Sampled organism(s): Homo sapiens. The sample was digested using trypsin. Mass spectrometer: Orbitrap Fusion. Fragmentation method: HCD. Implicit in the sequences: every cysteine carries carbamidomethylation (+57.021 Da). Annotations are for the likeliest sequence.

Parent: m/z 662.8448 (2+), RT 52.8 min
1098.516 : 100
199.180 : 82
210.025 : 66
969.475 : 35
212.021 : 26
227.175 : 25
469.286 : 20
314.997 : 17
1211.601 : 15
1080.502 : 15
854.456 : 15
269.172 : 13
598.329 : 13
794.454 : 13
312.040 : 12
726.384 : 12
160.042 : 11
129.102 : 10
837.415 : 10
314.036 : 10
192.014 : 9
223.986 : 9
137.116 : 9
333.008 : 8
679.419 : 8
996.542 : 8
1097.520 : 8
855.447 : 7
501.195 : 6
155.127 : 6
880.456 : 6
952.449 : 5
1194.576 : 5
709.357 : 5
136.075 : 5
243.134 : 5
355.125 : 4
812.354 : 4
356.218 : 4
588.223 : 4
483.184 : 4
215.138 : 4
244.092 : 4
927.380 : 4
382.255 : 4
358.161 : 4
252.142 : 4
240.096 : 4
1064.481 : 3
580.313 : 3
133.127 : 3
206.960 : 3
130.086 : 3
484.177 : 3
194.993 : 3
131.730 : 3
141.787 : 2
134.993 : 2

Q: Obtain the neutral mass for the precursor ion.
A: It comes to 1323.675 Da, via (m/z − 1.00728) × 2.

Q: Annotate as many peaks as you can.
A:
ion	m/z
y1-H2O	137.116
y1	155.127
a2	199.180
IE-CO internal	215.138
b2	227.175
IE internal	243.134
DQ internal	244.092
y2-NH3	252.142
y2	269.172
b3	356.218
IED internal	358.161
y3	382.255
y4	469.286
EDQQ internal	501.195
y5-H2O	580.313
y5	598.329
b6-H2O	709.357
y6	726.384
y7-NH3	837.415
y8-NH3	952.449
y8	969.475
y9-H2O	1080.502
y9	1098.516
y10-NH3	1194.576
y10	1211.601

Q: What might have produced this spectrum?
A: IIEDQQESLNK(+8) (confidence 99%)

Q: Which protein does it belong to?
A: Lupus La protein (SSB, P05455), residues 318 to 328.